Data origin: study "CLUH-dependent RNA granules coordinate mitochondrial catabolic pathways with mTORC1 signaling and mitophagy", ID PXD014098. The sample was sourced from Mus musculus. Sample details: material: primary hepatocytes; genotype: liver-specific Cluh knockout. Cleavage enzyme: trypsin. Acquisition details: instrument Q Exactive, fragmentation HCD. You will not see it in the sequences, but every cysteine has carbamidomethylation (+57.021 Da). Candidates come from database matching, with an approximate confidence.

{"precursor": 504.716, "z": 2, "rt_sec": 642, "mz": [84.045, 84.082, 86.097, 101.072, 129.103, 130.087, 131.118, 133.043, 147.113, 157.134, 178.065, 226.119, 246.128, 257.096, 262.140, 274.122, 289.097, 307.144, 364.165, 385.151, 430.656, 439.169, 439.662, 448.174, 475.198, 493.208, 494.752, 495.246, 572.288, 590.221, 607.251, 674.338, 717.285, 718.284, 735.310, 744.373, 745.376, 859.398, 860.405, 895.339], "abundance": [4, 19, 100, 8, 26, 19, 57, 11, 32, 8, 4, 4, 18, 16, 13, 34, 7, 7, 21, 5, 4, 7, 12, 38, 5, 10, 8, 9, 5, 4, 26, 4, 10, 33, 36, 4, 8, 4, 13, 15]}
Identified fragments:
m/z 86.10: immonium L/I
m/z 448.17: y7 2+
m/z 735.31: y6
m/z 274.12: b2
m/z 718.28: y6-NH3
m/z 147.11: y1
m/z 607.25: y5
m/z 129.10: y1-H2O
m/z 364.17: y3
m/z 130.09: y1-NH3
m/z 84.08: immonium K-NH3
m/z 246.13: a2
m/z 895.34: y7
m/z 439.66: y7-NH3 2+
m/z 133.04: immonium C(cam)
m/z 493.21: y4
m/z 101.07: immonium Q
m/z 439.17: y7-H2O 2+
m/z 289.10: internal CQ
m/z 307.14: y2
m/z 475.20: y4-H2O
m/z 385.15: b3-NH3
m/z 84.05: immonium E-H2O
m/z 590.22: y5-NH3
Best match: LCQNEGCK
Match confidence: confident, 99%
Could also be: n/a
Elemental formula: C38H65N13O15S2
Monoisotopic mass: 1007.4165 Da
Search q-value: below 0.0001
Protein match: Microsomal triglyceride transfer protein large subunit (Mttp, O08601)
Protein positions: 439-446
Precursor neutral mass: 1007.417 Da
Order not fixed by the main ion series: none